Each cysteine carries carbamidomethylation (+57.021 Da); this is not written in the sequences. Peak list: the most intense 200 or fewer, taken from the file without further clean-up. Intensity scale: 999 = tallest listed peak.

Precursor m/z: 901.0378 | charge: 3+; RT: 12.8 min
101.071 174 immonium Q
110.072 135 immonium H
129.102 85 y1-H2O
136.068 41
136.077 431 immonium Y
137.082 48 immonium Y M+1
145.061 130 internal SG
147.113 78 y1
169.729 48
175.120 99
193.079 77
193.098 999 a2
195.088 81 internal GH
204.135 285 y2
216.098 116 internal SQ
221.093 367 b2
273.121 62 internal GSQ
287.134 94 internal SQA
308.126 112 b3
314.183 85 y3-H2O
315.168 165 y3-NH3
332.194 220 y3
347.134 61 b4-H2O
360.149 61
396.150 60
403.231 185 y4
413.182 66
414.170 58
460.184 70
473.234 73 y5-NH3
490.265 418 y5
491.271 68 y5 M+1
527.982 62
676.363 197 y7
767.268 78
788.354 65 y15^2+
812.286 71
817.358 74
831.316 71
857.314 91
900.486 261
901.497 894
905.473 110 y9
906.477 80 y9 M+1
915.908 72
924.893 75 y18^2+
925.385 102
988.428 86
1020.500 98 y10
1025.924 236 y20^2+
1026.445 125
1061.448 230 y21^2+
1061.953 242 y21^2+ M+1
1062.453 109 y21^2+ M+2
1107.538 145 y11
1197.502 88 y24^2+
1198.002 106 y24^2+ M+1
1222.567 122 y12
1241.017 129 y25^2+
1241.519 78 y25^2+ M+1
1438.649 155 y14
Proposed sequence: GYSGSQASDSEGHSEDSDTQSVSAQGK [very high]
PTMs: none
Precursor mass error: -3.8 ppm
Intensity explained: 72%
Cleavages seen: 17 of 26
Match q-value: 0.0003
Protein: Filaggrin (FLG, P20930)
Protein positions: 2038-2064
Organism: Homo sapiens
Precursor neutral mass: 2700.092 Da
Residues whose order the peaks leave open: G1-Y2, G4-Q6, S8-D9, S10-G12, S14-E15, T19-Q20, S21-V22

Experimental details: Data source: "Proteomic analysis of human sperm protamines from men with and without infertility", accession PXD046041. Biological source: Homo sapiens. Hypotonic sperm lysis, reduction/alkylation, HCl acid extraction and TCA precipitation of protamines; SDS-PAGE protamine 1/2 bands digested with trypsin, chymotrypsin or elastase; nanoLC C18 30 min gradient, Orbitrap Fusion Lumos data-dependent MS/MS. Experimental condition: material: sperm; extract: acid-extracted protamines, gel bands of protamine 1 and 2. enzyme=trypsin. The instrument in this experiment was Orbitrap Fusion Lumos.